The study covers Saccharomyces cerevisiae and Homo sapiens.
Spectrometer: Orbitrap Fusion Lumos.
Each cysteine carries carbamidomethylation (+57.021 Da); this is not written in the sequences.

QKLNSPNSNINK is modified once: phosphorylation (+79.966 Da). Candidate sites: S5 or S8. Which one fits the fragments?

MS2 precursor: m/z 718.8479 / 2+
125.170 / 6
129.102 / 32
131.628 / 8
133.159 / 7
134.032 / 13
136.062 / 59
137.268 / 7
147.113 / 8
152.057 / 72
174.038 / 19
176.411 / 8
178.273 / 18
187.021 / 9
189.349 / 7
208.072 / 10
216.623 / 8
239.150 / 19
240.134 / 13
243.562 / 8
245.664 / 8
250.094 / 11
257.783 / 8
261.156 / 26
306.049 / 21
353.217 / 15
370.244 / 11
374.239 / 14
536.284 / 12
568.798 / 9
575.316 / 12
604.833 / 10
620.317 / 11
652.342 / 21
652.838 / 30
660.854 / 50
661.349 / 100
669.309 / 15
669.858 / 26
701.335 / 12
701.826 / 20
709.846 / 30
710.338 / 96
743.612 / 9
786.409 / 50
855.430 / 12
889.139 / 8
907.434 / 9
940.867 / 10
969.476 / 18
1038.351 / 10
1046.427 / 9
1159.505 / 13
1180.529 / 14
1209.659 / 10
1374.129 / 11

Fits S5, not S8: y5 at 575.316 and y7 at 786.409. S5 carries the modification: QKLNS(ph)PNSNINK.

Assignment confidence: 99%
Peak assignments:
- 147.11: y1
- 261.16: y2
- 374.24: y3
- 575.32: y5
- 786.41: y7
- 1180.53: y10
- 370.24: b3
- 129.10: y1-18
- 855.43: y8-98
- 969.48: y9-98
- 239.15: b2-18
- 240.13: b2-17
- 353.22: b3-17
- 1046.43: b9-17
- 1159.51: b10-17
- 669.86: precursor-98^2
- 709.85: precursor-18^2
- 710.34: precursor-17^2